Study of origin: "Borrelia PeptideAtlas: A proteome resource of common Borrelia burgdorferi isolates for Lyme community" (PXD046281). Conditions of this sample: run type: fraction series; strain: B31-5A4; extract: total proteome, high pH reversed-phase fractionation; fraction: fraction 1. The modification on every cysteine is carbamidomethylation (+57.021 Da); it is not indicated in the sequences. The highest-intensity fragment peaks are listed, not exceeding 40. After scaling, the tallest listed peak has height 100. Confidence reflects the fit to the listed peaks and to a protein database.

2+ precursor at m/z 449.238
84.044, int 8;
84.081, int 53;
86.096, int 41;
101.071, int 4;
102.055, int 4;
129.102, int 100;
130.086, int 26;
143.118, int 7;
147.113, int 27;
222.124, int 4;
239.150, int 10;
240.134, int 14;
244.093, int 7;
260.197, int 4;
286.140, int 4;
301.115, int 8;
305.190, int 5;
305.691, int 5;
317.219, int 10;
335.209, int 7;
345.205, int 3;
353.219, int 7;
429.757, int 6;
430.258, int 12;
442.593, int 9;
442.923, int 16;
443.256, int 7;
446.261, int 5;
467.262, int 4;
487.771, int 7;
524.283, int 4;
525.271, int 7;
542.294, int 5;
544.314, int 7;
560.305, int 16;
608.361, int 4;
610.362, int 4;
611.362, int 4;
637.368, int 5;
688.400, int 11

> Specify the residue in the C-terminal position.
K (lysine).

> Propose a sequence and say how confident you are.
1) KVS(+79.97)GWIK (confidence 0.98)

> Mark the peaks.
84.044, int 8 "?";
84.081, int 53 "K-NH3 immonium";
86.096, int 41 "L/I immonium";
101.071, int 4 "?";
102.055, int 4 "?";
129.102, int 100 "y1-H2O";
130.086, int 26 "y1-NH3";
143.118, int 7 "?";
147.113, int 27 "y1";
222.124, int 4 "?";
239.150, int 10 "?";
240.134, int 14 "?";
244.093, int 7 "?";
260.197, int 4 "y2";
286.140, int 4 "?";
301.115, int 8 "?";
305.190, int 5 "?";
305.691, int 5 "?";
317.219, int 10 "?";
335.209, int 7 "?";
345.205, int 3 "?";
353.219, int 7 "?";
429.757, int 6 "?";
430.258, int 12 "?";
442.593, int 9 "?";
442.923, int 16 "?";
443.256, int 7 "?";
446.261, int 5 "y3";
467.262, int 4 "?";
487.771, int 7 "?";
524.283, int 4 "?";
525.271, int 7 "?";
542.294, int 5 "?";
544.314, int 7 "?";
560.305, int 16 "?";
608.361, int 4 "?";
610.362, int 4 "?";
611.362, int 4 "?";
637.368, int 5 "?";
688.400, int 11 "?"

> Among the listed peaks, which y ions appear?
y1, y2 and y3.

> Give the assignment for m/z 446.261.
Ion: y3. m/z: 446.261. Corresponds to the last 3 residues (WIK), charge 1+.